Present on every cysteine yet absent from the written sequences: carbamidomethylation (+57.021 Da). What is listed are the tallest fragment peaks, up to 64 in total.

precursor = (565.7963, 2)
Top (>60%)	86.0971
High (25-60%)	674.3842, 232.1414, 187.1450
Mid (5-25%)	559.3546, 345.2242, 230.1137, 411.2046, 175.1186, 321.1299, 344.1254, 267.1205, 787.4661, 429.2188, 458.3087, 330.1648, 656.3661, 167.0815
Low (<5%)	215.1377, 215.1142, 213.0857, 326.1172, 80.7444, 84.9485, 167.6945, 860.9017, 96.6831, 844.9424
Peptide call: (-17.03)-QMTIDTLLGR
Assignment confidence: near certain
Mass error: -1.9 ppm
Backbone bonds with an ion: 7 of 9
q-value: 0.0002
From protein: phosphoinositide 5-phosphatase (SMACR_04575, A0A8S9A3I8)
Taxon: Sordaria macrospora
Residues the ladder does not order: Q1-T3
Marked peaks: L/I immonium at 86.0971; y6 at 674.3842; y2 at 232.1414; int. TI-CO at 187.1450; y5 at 559.3546; y3 at 345.2242; y1 at 175.1186; b3 at 344.1254; y7 at 787.4661; y4 at 458.3087; int. TID at 330.1648; y6-H2O at 656.3661; int. TI at 215.1377; y2-NH3 at 215.1142; b3-H2O at 326.1172

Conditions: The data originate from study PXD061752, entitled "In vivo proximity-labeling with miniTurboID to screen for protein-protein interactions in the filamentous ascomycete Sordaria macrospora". Organism(s): Sordaria macrospora. Recorded for this sample: material: mycelium, biotin affinity-enriched proteins; medium: Biomalt maize medium. Cleaved with trypsin. MS/MS acquired on Q Exactive HF. Processing: isotope clusters collapsed and converted to charge 1; other peaks left as measured.